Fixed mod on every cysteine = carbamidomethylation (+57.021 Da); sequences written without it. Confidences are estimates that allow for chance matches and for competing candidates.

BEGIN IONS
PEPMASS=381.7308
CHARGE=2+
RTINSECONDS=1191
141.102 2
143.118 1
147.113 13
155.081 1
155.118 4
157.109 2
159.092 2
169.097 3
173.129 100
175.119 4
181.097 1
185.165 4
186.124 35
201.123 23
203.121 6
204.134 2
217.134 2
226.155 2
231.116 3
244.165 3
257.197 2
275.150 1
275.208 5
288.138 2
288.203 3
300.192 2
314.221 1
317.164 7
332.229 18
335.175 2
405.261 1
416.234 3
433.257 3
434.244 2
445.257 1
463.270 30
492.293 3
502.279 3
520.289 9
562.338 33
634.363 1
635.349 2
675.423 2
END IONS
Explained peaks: y1 +K (147.113); y2 +K (275.208); y3 +G (332.229); y4 +M (463.270); y5 +V (562.338); y6 +L (675.423); b2 +SL (201.123); b3 +V (300.192); y2-H2O (257.197); y3-H2O (314.221); y4-H2O (445.257); a2 (173.129); internal GK (186.124); internal VM-CO (203.121); internal VM (231.116); internal VMG (288.138); internal MGK (317.164); internal VMGK (416.234)
Rank 1: SLVMGKK
Reliability: 99%
Other possibilities: -
Elemental formula: C33H63N9O9S; Calculated mass: 761.4469 Da; Cleavages seen: 6 of 6; Species: Equus caballus; Order taken from the database: none

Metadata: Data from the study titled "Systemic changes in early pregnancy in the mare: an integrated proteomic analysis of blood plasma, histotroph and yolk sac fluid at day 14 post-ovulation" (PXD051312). The biological source of the sample is Equus caballus. Digestion protease: trypsin. Fragmentation was done with HCD.